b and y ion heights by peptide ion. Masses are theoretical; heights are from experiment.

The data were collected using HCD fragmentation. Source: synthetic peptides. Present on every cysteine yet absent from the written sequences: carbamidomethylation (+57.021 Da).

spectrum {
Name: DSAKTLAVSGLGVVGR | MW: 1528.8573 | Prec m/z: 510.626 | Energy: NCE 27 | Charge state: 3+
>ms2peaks
1) 1100.595 / 1 = b12
2) 930.489 / 23 = b10
3) 873.468 / 3 = b9
4) 843.505 / 1 = y9
5) 786.436 / 13 = b8
6) 744.436 / 20 = y8
7) 687.367 / 30 = b7
8) 657.404 / 18 = y7
9) 616.330 / 4 = b6
10) 600.383 / 10 = y6
11) 550.801 / 2 = b12^2+
12) 522.290 / 2 = b11^2+
13) 503.246 / 1 = b5
14) 487.299 / 100 = y5
15) 465.748 / 1 = b10^2+
16) 437.237 / 3 = b9^2+
17) 430.277 / 14 = y4
18) 402.198 / 1 = b4
19) 393.721 / 5 = b8^2+
20) 372.722 / 3 = y8^2+
21) 344.187 / 2 = b7^2+
22) 331.209 / 20 = y3
23) 300.695 / 5 = y6^2+
24) 232.140 / 6 = y2
25) 215.642 / 1 = y4^2+
26) 203.066 / 2 = b2
27) 175.119 / 3 = y1
}

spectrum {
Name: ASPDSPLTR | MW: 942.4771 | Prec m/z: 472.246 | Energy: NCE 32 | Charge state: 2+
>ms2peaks
1) 872.447 / 1 = y8
2) 785.415 / 31 = y7
3) 688.362 / 51 = y6
4) 573.336 / 67 = y5
5) 486.303 / 34 = y4
6) 458.188 / 1 = b5
7) 436.727 / 4 = y8^2+
8) 393.211 / 100 = y7^2+
9) 389.251 / 4 = y3
10) 287.171 / 2 = y5^2+
11) 276.167 / 3 = y2
12) 243.655 / 3 = y4^2+
13) 175.119 / 5 = y1
14) 159.076 / 12 = b2
}

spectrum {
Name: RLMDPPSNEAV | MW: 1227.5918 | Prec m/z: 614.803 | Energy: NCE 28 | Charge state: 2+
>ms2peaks
1) 1111.520 / 10 = b10
2) 1040.483 / 36 = b9
3) 911.440 / 33 = b8
4) 797.397 / 21 = b7
5) 713.346 / 19 = y7
6) 616.294 / 4 = y6
7) 613.313 / 26 = b5
8) 556.264 / 12 = b10^2+
9) 520.745 / 67 = b9^2+
10) 516.260 / 100 = b4
11) 456.224 / 5 = b8^2+
12) 401.233 / 10 = b3
13) 399.202 / 3 = b7^2+
14) 355.686 / 9 = b6^2+
15) 318.166 / 1 = y3
16) 307.160 / 4 = b5^2+
17) 270.192 / 1 = b2
18) 189.123 / 18 = y2
19) 118.086 / 9 = y1
}